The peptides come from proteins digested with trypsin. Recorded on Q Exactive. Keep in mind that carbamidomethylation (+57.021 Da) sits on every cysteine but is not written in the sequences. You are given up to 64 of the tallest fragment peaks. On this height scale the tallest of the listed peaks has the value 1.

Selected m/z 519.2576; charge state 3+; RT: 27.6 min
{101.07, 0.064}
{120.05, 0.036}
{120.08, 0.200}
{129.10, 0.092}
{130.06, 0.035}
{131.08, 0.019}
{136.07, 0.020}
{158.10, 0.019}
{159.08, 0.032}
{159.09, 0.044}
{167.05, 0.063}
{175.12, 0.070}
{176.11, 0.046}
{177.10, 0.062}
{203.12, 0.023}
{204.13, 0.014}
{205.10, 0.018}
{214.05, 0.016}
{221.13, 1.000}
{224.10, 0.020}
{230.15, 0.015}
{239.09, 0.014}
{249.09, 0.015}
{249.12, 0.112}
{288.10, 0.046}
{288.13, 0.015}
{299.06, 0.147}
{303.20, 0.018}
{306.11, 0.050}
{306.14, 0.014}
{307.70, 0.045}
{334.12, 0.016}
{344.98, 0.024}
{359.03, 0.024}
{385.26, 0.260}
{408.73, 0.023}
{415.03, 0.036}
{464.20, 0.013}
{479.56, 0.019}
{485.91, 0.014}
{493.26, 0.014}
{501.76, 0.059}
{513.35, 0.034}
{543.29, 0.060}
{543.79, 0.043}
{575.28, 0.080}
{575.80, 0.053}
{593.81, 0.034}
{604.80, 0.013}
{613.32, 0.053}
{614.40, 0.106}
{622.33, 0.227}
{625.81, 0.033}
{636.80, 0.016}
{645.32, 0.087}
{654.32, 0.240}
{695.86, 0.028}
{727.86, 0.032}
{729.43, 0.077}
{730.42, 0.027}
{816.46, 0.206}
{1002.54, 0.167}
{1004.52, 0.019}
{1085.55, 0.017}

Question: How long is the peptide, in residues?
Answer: 13 residues.

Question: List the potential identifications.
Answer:
1. TFGTM[+15.9949]WSDTKPIR	99%

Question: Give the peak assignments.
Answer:
mz,ion
221.13,a2
385.26,y3
654.32,y11^2+
816.46,y7
120.08,imm(F)
1002.54,y8
249.12,b2
614.40,y5
645.32,y11-H2O^2+
575.28,y9^2+
729.43,y6
175.12,y1
177.10,int. FG-CO
501.76,y8^2+
306.11,int. GTM[+15.9949]
288.10,int. GTM[+15.9949]-H2O
307.70,y5^2+
159.09,imm(W)
513.35,y4
593.81,y10-CH4SO^2+
625.81,y10^2+
159.08,int. GT
727.86,y12^2+
695.86,y12-CH4SO^2+
408.73,y7^2+
131.08,int. GT-CO
205.10,int. FG
334.12,int. M[+15.9949]W
288.13,b3-H2O
230.15,int. TK
493.26,y8-NH3^2+
306.14,b3